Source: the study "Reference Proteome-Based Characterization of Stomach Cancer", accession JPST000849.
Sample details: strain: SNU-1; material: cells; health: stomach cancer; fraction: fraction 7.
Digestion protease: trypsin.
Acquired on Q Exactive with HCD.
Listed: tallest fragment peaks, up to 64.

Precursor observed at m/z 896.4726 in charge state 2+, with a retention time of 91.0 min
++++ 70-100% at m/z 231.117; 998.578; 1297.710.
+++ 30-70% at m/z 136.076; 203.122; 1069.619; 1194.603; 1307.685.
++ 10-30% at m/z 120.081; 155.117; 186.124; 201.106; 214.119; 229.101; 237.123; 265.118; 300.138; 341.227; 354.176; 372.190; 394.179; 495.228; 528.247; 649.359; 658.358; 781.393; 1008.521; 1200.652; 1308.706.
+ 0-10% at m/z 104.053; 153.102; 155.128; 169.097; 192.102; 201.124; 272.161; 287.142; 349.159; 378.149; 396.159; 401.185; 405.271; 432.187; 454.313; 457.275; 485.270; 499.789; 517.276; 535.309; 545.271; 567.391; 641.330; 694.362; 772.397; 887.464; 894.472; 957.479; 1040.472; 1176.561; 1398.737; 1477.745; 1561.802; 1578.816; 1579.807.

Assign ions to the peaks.
  155.13 y1
  341.23 y3
  454.31 y4
  567.39 y5
  998.58 y9
  499.79 y9^2+
  1069.62 y10
  535.31 y10^2+
  1200.65 y11
  1297.71 y12
  649.36 y12^2+
  1398.74 y13
  1561.80 y14
  231.12 b2
  394.18 b3
  495.23 b4
  772.40 y14-H2O^2+
  203.12 a2
  887.46 p-H2O^2+
  169.10 internal AP
  201.11 internal PM-CO
  201.12 internal IS
  229.10 internal PM
  237.12 internal YT-CO
  265.12 internal YT
  300.14 internal PMA
  378.15 internal MYT-H2O
  396.16 internal MYT
  401.19 internal TPMA
  432.19 internal PGNY
  545.27 internal PGNYL
  658.36 internal PGNYLI
  104.05 M immonium
  136.08 Y immonium

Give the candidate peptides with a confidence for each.
VMYTPMAPGNYLISVK(+8)
Reliability: probable

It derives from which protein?
Filamin-B (FLNB, O75369), residues 2440 to 2455.